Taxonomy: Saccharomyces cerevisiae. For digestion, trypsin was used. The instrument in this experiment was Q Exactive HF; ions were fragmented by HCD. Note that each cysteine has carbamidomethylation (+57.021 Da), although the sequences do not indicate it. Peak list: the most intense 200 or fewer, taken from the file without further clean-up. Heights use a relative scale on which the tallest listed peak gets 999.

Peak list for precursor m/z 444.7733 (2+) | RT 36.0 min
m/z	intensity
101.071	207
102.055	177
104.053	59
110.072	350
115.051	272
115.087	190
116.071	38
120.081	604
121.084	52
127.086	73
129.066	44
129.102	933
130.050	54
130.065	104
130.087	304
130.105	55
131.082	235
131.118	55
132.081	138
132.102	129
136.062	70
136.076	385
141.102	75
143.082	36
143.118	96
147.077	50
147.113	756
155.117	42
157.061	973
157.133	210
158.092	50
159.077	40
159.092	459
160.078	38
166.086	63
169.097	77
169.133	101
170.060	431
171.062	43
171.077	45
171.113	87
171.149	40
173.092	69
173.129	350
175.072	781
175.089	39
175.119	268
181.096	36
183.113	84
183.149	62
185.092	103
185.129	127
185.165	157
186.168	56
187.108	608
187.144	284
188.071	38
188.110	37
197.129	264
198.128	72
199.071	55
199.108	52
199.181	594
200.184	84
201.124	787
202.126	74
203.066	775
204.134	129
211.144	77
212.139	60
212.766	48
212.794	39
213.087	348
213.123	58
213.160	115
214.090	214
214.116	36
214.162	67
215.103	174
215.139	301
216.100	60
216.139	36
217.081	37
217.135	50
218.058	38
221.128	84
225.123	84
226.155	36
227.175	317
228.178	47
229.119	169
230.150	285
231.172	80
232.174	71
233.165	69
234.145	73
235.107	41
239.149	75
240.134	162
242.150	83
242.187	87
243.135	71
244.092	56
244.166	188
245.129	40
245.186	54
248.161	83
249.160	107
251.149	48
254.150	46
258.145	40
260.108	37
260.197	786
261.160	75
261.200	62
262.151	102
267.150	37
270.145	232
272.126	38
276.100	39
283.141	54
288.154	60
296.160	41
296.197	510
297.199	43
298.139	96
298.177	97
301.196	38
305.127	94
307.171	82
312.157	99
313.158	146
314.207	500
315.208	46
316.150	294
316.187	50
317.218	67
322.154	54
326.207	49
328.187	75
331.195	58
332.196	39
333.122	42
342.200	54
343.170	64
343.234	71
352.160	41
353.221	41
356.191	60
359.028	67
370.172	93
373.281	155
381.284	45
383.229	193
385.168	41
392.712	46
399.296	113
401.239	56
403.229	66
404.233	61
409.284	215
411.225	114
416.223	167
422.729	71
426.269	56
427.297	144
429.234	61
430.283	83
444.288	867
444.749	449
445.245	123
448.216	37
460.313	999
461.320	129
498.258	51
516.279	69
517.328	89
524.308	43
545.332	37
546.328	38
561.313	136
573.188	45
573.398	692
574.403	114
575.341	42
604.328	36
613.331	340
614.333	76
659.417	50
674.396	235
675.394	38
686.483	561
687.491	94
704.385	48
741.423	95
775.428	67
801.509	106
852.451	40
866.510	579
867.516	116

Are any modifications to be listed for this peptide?
No modification to report.

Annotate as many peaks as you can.
147.113 y1
260.197 y2
373.281 y3
460.313 y4
573.398 y5
686.483 y6
801.509 y7
203.066 b2
316.150 b3
429.234 b4
129.102 y1-H2O
130.087 y1-NH3
242.187 y2-H2O
298.139 b3-H2O
411.225 b4-H2O
498.258 b5-H2O
175.072 a2
288.154 a3
401.239 a4
296.197 int. LIS-H2O
314.207 int. LIS
342.200 int. DLI
261.200 y2+i
297.199 int. LIS-H2O+i
315.208 int. LIS+i
461.320 y4+i
574.403 y5+i
687.491 y6+i

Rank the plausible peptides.
1) SDLISIIK: 99%

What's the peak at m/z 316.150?
The peak at m/z 316.150 is the ion b3, which here means the first 3 residues (SDL), charge 1+.

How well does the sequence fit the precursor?
Calculated m/z 444.7737 implies an error of -0.8 ppm.

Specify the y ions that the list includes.
y1, y2, y3, y4, y5, y6 and y7.